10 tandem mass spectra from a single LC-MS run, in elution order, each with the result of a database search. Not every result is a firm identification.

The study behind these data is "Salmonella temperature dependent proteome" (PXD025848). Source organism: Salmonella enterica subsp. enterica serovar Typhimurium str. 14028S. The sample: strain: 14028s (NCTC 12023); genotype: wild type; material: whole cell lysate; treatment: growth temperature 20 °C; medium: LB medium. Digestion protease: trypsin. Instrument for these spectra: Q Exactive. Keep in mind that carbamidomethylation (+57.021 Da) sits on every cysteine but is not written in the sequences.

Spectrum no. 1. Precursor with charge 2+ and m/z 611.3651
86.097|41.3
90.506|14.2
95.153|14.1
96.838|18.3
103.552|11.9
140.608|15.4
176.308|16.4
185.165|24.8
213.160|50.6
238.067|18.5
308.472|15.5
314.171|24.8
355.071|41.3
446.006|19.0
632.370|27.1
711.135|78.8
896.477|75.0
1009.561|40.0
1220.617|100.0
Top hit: VLITYGGGSVKK [90%]
Monoisotopic mass: 1220.7129 Da
Share of listed intensity explained: 40%
Residues whose order the peaks leave open: V1-L2, T4-Y5, G6-K12
Annotation:
86.097  immonium L/I
185.165  a2
213.160  b2
632.370  y7
896.477  y9
1009.561  y10

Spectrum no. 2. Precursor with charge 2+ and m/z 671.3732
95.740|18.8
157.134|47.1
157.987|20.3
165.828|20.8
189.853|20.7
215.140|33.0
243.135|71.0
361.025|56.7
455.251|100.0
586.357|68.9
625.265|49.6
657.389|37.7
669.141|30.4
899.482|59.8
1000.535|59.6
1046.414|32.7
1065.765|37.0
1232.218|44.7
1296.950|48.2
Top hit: IEVTGNAAPGITAK [90%]
Monoisotopic mass: 1340.7300 Da
Share of listed intensity explained: 39%
Residues whose order the peaks leave open: I1-E2, G5-A7, P9-K14
Annotation:
215.140  a2
243.135  b2
586.357  y6
657.389  y7
899.482  y10
1000.535  y11

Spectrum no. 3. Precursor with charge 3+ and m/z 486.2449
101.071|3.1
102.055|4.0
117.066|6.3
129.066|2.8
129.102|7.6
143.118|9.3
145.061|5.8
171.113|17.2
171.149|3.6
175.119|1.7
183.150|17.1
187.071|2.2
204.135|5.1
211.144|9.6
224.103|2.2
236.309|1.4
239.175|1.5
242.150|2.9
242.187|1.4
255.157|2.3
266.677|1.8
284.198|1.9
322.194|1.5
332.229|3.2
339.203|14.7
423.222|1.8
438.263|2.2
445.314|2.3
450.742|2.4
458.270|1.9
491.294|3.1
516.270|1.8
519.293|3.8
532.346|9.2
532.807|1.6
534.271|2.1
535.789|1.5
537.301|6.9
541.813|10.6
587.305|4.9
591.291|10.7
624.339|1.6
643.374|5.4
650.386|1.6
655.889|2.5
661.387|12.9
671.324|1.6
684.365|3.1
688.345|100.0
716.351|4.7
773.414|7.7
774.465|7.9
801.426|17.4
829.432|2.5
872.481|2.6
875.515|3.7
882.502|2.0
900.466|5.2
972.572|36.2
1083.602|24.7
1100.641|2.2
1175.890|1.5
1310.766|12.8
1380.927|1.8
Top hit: AGEEAVALEAGHRF [90%]
Monoisotopic mass: 1455.7106 Da
Share of listed intensity explained: 7%
Residues whose order the peaks leave open: A1-G2, A5-V6, G11-F14
Annotation:
101.071  a2
102.055  immonium E
129.066  b2
450.742  y8^2
516.270  y4
535.789  y10^2
587.305  y5
716.351  y6
829.432  y7
900.466  y8
Probably co-isolated: GSPIQPTLESLKGK, 3+, precursor 485.61. Ions: b2 145.061, y2 204.135, y3 332.229, y4 445.314, y5 532.346, y6 661.387, y9 972.572, y10 1100.641, y12 1310.766

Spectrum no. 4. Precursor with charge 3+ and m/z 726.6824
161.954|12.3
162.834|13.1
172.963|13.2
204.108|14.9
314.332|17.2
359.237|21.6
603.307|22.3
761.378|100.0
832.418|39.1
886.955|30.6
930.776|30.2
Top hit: ASDDEGTRVSINTASAEDLAR [60%]
Annotation:
359.237  y3
603.307  y5
761.378  y7
832.418  y8
886.955  y17-NH3^2

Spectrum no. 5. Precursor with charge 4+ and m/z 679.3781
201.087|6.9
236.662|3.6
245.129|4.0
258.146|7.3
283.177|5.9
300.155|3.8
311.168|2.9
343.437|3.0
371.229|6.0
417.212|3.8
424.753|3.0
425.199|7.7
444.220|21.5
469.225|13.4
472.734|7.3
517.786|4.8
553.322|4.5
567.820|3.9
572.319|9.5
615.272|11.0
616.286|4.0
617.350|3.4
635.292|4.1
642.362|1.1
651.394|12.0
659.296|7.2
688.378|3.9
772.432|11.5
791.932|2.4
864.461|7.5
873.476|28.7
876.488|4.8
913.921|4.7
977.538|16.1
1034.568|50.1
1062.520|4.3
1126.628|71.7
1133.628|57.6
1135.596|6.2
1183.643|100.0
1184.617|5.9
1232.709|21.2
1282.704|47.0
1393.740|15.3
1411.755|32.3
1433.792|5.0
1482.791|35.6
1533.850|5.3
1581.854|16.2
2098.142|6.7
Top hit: TGVILGHEGIGVVAEVGPGVTSLKPGDR [99%]
Monoisotopic mass: 2713.4763 Da
Share of listed intensity explained: 79%
Residues whose order the peaks leave open: T1-V3, L5-G9, P18-V20, S22-L23, P25-R28
Annotation:
201.087  internal AE
258.146  b3
283.177  internal KPG
300.155  internal EGI
371.229  b4
444.220  y4
517.786  b11^2
572.319  y5
772.432  y7
864.461  b9
873.476  y8
977.538  b10
1034.568  b11
1126.628  y11
1133.628  b12
1183.643  y12
1232.709  b13
1282.704  y13
1393.740  y14-H2O
1411.755  y14
1482.791  y15
1581.854  y16

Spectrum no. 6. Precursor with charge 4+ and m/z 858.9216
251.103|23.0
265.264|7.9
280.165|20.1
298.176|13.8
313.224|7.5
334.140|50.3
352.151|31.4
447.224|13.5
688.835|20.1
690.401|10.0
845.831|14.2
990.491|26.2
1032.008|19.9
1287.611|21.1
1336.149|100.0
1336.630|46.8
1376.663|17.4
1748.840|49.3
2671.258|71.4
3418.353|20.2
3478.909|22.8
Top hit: SYTLPSLPYAYDALEPHFDKQTMEIHHTK [60%]
Annotation:
251.103  b2
280.165  internal LPS-H2O
298.176  internal LPS
334.140  b3-H2O
352.151  b3
447.224  b4-H2O
1287.611  y21^2
1336.149  y22^2
1748.840  y14
2671.258  y22

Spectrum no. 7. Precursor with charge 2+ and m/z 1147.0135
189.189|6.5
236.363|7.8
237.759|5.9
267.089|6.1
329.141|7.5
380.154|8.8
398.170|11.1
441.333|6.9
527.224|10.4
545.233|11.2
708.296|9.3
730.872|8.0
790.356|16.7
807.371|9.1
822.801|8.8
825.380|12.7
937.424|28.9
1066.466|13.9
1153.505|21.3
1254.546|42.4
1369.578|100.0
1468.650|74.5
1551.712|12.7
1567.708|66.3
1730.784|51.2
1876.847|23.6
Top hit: EGAASFYVVDTSEFGNSGNWR [99%]
Monoisotopic mass: 2292.0083 Da
Share of listed intensity explained: 82%
Residues whose order the peaks leave open: E1-A4, S5-F6, G15-R21
Annotation:
329.141  b4
398.170  b5-H2O
545.233  b6-H2O
708.296  b7-H2O
790.356  y7
807.371  b8-H2O
825.380  b8
937.424  y8
1066.466  y9
1153.505  y10
1254.546  y11
1369.578  y12
1468.650  y13
1567.708  y14
1730.784  y15

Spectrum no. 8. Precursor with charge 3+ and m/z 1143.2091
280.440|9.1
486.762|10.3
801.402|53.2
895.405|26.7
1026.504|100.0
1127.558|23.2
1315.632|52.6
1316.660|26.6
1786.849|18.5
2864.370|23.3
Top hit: LHQWSDQPQFGLDFDNALSTTPQPNTWQR [60%]
Annotation:
801.402  y6
895.405  b7
1026.504  y8
1127.558  y9
1315.632  y11

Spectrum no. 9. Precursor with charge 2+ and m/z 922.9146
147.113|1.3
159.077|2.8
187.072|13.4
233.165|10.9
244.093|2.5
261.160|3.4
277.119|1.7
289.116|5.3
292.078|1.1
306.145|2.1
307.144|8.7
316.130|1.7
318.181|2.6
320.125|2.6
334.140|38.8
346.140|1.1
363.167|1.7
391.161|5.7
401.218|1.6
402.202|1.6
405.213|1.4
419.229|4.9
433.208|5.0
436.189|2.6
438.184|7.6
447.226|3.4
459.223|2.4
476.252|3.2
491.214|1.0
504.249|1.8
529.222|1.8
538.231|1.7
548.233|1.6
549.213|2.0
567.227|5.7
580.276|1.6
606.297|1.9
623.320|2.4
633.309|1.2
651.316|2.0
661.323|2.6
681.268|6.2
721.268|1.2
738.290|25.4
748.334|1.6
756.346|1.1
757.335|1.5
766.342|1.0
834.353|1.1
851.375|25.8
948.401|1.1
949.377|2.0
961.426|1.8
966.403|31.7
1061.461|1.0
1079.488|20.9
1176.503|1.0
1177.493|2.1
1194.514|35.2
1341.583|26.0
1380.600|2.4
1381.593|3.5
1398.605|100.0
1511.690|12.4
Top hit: GEFIGFDIDLGNEMCK [99%]
Monoisotopic mass: 1843.8121 Da
Share of listed intensity explained: 92%
Residues whose order the peaks leave open: G1-E2
Annotation:
147.113  y1
159.077  a2
187.072  b2
233.165  internal FI-CO
244.093  internal NE
261.160  internal FI
277.119  internal EF
292.078  internal MC
306.145  a3
307.144  y2
316.130  b3-H2O
318.181  internal FIG
320.125  internal GFD
334.140  b3
419.229  a4
433.208  internal IGFD
438.184  y3
447.226  b4
476.252  a5
491.214  internal FDID
504.249  b5
549.213  y4-H2O
567.227  y4
623.320  a6
633.309  b6-H2O
651.316  b6
681.268  y5
721.268  y6-NH3
738.290  y6
748.334  b7-H2O
756.346  y13^2
766.342  b7
834.353  y7-NH3
851.375  y7
948.401  y8-H2O
949.377  y8-NH3
966.403  y8
1079.488  y9
1176.503  y10-H2O
1177.493  y10-NH3
1194.514  y10
1341.583  y11
1380.600  y12-H2O
1381.593  y12-H2O M+1
1398.605  y12
1511.690  y13

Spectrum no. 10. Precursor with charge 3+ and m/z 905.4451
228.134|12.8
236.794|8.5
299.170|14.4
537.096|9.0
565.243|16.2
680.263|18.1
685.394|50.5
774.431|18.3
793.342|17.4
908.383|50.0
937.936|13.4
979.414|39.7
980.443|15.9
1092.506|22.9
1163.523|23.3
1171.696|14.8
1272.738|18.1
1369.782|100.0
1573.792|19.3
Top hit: VNPVEDIDVINTELALADLDTCER [90%]
Monoisotopic mass: 2713.3116 Da
Share of listed intensity explained: 39%
Residues whose order the peaks leave open: V1-L14, T21-R24
Annotation:
565.243  y4
680.263  y5
793.342  y6
908.383  y7
979.414  y8
1092.506  y9
1163.523  y10